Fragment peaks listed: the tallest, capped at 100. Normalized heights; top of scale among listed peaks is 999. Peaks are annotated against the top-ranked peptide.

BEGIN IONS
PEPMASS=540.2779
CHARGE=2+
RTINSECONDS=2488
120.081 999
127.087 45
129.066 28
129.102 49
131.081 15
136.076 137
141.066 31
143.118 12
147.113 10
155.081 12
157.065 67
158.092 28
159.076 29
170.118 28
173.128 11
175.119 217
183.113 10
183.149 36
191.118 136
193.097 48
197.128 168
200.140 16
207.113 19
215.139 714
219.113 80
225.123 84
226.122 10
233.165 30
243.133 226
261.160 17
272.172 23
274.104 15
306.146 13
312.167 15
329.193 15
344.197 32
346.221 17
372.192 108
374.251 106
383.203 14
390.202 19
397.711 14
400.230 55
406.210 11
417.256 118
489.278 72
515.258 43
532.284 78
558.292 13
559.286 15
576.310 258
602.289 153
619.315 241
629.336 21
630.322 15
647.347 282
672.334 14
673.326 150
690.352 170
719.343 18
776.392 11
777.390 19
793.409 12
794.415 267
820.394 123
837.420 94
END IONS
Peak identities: 175.119 = y1 | 346.221 = y2 | 417.256 = y3 | 532.284 = y4 | 619.315 = y5 | 690.352 = y6 | 837.420 = y7 | 243.133 = b2 | 390.202 = b3 | 158.092 = y1-17 | 329.193 = y2-17 | 400.230 = y3-17 | 515.258 = y4-17 | 602.289 = y5-17 | 673.326 = y6-17 | 820.394 = y7-17 | 225.123 = b2-18 | 372.192 = b3-18 | 215.139 = a2 | 131.081 = internal AS-28 | 141.066 = internal AS-18 | 159.076 = internal AS | 191.118 = internal FA-28 | 219.113 = internal FA | 233.165 = internal LF-28 | 261.160 = internal LF | 274.104 = internal ASD | 306.146 = internal FAS | 120.081 = F immonium
Ranked matches:
#1 ELFASDAK[Carbamyl]R 90%
Calculated mass: 1078.5407 Da; Intensity explained: 67%; Observed mass: 1078.541 Da; Order not shown by the fragments: E1-L2

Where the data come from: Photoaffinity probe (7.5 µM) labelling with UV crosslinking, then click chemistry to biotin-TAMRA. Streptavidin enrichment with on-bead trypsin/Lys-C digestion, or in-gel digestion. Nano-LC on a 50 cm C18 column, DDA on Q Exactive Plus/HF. Protease used: trypsin.